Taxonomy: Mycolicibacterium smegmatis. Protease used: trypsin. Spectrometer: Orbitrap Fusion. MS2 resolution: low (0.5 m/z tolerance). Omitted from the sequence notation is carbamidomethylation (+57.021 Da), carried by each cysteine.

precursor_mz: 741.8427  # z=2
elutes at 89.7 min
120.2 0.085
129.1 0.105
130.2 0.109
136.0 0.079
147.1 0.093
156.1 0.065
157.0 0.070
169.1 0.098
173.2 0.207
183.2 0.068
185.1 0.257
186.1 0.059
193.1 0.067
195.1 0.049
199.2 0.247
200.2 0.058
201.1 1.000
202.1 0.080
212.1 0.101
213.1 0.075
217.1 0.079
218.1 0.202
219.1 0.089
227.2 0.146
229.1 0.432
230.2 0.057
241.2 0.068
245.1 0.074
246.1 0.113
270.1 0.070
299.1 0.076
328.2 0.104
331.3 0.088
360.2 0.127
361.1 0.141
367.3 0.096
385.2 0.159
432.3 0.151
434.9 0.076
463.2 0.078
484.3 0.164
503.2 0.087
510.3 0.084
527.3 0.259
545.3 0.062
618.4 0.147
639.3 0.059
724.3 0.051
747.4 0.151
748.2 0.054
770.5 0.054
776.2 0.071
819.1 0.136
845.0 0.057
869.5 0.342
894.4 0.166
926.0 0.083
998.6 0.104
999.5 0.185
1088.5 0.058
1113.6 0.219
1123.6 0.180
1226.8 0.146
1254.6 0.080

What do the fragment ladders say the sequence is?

The 2+ precursor ion, m/z 741.8427, has neutral mass 1481.671 Da.

Starting from water plus a proton (19.018), the y series reads from the C-terminus:
y1 147.1: +128.1 = K/Q
y2 218.1: +71.0 = A
y3 331.3: +113.2 = L/I
y4 432.3: +101.0 = T
y5 503.2: +70.9 = A
y6 618.4: +115.2 = D
y7 747.4: +129.0 = E
y8 894.4: +147.0 = F
y10 1123.6: +229.2 = a gap consistent with D + N, or K/Q + T
y11 1254.6: +131.0 = M
The whole peptide (MH+) lies 228.1 above the last y ion, matching a gap consistent with D + L/I, or E + V, or M + P, or N + N

b series (read from the N-terminus; start 1.007, a proton):
b2 229.1: +228.1 = a gap consistent with D + L/I, or E + V, or M + P, or N + N
b3 360.2: +131.1 = M

Putting the steps together: [228.1]M[229.2]FEDATLA(K/Q). This is not a full sequence. Any L could be I.

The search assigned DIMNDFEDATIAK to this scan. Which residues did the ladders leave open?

- DI: calculated 228.111, observed 228.1
- ND: calculated 229.070, observed 229.2
The whole peptide comes to 1481.671 Da, against 1481.671 measured.

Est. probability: 99%
Matched peaks: 120.2 [imm F], 129.1 [y1-H2O], 130.2 [y1-NH3], 147.1 [y1], 201.1 [a2], 212.1 [b2-NH3], 218.1 [y2], 229.1 [b2], 331.3 [y3], 360.2 [b3], 432.3 [y4], 503.2 [y5], 618.4 [y6], 747.4 [y7], 748.2 [y7 M+1], 894.4 [y8], 1123.6 [y10], 1254.6 [y11]